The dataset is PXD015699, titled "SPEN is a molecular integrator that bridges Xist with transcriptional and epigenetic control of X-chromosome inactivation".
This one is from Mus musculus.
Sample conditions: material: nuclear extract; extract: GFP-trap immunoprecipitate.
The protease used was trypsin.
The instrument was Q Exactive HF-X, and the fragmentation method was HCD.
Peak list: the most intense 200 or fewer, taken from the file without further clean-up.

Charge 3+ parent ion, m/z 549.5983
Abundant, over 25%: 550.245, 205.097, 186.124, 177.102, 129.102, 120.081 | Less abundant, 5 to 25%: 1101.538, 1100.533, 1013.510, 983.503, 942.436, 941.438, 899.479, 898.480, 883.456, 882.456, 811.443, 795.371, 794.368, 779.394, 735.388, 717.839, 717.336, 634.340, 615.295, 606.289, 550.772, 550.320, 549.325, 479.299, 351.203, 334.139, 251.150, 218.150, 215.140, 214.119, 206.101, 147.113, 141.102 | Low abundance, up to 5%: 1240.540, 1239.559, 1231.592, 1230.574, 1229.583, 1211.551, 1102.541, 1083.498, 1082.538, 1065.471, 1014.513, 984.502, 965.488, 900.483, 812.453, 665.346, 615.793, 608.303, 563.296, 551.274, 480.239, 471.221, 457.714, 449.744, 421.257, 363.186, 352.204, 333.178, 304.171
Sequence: NVGFESDSGGAFKGFK
Chance of being right: 99%
Molecular formula: C74H107N19O24
Explained intensity: 68%
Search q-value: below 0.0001
Species: Mus musculus
Neutral mass: 1645.773 Da
Residues the ladder does not order: N1-V2, G3-F4, G9-F12, G14-F15
Matched peaks: 120.081 (imm(F)), 186.124 (a(2)), 129.102 (y(1)-H2O), 177.102 (int. GF-CO), 205.097 (int. GF), 214.119 (b(2)), 147.113 (y(1)), 1100.533 (y(11)), 898.480 (y(9)), 717.336 (y(14) 2+), 811.443 (y(8)), 351.203 (y(3)), 1013.510 (y(10)), 1101.538 (y(11) 13C), 334.139 (int. GFE), 606.289 (y(12)-H2O 2+), 717.839 (y(14) 2+ 13C), 615.295 (y(12) 2+), 899.479 (y(9) 13C), 479.299 (y(4)), 206.101 (int. GF 13C), 812.453 (y(8) 13C), 615.793 (y(12) 2+ 13C), 1229.583 (y(12)), 449.744 (y(9) 2+), 1014.513 (y(10) 13C), 352.204 (y(3) 13C), 1102.541 (y(11) 13C2), 900.483 (y(9) 13C2), 1082.538 (y(11)-H2O)